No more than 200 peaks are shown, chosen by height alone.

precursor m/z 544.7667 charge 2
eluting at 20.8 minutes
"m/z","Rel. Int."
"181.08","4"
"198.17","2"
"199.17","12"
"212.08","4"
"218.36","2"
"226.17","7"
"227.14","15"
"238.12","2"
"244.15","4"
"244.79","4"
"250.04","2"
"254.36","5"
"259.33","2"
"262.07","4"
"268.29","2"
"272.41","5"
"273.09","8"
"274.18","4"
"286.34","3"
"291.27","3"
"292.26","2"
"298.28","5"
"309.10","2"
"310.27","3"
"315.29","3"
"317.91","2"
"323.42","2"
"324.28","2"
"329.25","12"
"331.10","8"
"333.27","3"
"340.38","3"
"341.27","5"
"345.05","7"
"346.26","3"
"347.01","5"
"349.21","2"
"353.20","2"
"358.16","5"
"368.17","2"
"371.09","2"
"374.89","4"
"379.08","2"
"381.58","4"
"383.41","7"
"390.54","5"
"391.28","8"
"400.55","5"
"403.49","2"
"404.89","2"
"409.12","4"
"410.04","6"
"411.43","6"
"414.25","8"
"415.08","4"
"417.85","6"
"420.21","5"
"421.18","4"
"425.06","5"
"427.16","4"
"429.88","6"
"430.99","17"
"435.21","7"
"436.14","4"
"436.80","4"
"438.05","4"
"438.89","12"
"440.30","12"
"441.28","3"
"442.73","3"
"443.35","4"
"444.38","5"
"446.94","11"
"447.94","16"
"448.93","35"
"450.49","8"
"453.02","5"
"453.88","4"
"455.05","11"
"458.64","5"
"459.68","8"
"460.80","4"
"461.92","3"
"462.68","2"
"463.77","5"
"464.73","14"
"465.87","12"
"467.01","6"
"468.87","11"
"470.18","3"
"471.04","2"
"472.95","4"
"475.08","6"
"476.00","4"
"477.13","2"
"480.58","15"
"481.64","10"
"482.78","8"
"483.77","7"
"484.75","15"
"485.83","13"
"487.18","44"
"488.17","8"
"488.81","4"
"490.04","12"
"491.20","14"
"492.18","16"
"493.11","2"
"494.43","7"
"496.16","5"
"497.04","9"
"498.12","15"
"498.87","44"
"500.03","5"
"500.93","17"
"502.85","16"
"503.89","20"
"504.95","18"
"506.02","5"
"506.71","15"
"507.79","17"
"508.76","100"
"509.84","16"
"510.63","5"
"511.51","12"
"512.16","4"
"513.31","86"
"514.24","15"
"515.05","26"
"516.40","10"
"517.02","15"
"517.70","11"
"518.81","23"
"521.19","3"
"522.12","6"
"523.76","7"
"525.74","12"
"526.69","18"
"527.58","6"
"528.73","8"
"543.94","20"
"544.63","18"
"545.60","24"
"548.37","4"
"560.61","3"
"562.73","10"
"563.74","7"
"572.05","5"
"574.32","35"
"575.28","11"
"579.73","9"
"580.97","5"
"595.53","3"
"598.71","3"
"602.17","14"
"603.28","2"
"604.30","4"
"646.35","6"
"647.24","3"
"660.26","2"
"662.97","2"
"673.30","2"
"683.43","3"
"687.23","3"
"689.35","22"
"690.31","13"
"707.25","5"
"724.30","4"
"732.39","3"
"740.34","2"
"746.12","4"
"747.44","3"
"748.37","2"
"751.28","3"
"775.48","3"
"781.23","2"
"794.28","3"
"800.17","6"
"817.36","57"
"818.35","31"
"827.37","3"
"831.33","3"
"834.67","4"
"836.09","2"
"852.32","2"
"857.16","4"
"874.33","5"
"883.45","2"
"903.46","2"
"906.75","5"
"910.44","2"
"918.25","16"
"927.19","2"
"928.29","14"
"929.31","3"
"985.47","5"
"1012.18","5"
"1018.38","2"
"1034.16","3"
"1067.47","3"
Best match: (+57.02)-LTQDSPGASR - 0.85
Calculated monoisotopic mass: 1087.5258 Da
Matched intensity: 17%
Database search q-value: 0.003
Protein match: Outer membrane protein H1 (oprH, Q88NM2)
Organism: Pseudomonas putida
Neutral mass: 1087.519 Da
Order taken from the database: P6-A8, S9-R10
Fragment assignments: 262.07 = y2 | 487.18 = y5 | 488.17 = y5 13C | 497.04 = b4-H2O | 498.12 = b4-NH3 | 515.05 = b4 | 574.32 = y6 | 575.28 = y6 13C | 602.17 = b5 | 603.28 = b5 13C | 689.35 = y7 | 817.36 = y8 | 818.35 = y8 13C | 827.37 = b8 | 918.25 = y9

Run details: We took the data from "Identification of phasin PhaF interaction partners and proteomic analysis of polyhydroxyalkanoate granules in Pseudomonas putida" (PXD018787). Origin (species): Pseudomonas putida KT2440. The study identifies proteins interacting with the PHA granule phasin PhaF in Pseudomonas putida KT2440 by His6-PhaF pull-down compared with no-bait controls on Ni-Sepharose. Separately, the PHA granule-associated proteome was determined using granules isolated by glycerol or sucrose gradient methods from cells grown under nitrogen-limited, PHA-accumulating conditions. Recorded for this sample: strain: KT2440; material: PHA granules; medium: M63 nitrogen-limited minimal medium with 15 mM sodium octanoate; time: 24 hours; extract: glycerol gradient granule isolation. The digestion used trypsin. Data were collected with CID fragmentation on LTQ Orbitrap Velos. Expect fragment mass errors of up to 0.5 m/z.